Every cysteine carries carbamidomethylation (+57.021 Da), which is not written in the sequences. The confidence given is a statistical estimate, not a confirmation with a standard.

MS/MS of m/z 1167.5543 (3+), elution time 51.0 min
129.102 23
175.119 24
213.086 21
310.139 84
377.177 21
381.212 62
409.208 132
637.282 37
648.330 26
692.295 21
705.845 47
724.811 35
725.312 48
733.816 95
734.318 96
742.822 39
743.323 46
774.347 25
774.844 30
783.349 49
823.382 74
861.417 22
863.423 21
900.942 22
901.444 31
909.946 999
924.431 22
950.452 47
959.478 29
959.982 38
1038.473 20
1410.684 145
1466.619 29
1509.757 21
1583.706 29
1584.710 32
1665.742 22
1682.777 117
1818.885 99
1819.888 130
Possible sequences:
1. KSEEYSVTNTDETVVPPDVPSYLSSQGTLSDR - confident, 99%
Chemical formula: C149H234N38O59 | Theoretical neutral mass: 3499.6478 Da | Precursor mass error: -1.9 ppm | Matched intensity: 92% | Cleavages seen: 16 of 31 | Protein match: Leucine-rich repeats and immunoglobulin-like domains protein 1 (LRIG1, Q96JA1) | Precursor neutral mass: 3499.641 Da | Order not shown by the fragments: K1-Y5, S6-V7, T10-E12, P17-D18, P20-L23, S25-Q26, G27-L29, S30-D31
Annotation:
129.102 23 none
175.119 24 y1
213.086 21 internal-PD
310.139 84 b5-H2O^2
377.177 21 y3
381.212 62 none
409.208 132 internal-VPPD
637.282 37 b5
648.330 26 y6
692.295 21 b12^2
705.845 47 y13^2
724.811 35 none
725.312 48 none
733.816 95 b13-H2O^2
734.318 96 b13-H2O^2+i
742.822 39 b13^2
743.323 46 b13^2+i
774.347 25 none
774.844 30 none
783.349 49 b14-H2O^2
823.382 74 b7
861.417 22 y16^2
863.423 21 y8
900.942 22 y17-H2O^2
901.444 31 y17-H2O^2+i
909.946 999 y17^2
924.431 22 b8
950.452 47 y9
959.478 29 y18^2
959.982 38 y18^2+i
1038.473 20 b9
1410.684 145 y13
1466.619 29 b13-H2O
1509.757 21 y14
1583.706 29 b14
1584.710 32 b14+i
1665.742 22 b15-NH3
1682.777 117 b15
1818.885 99 y17
1819.888 130 y17+i

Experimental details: The sample was sourced from Homo sapiens. Protease: trypsin. Fragmentation by HCD.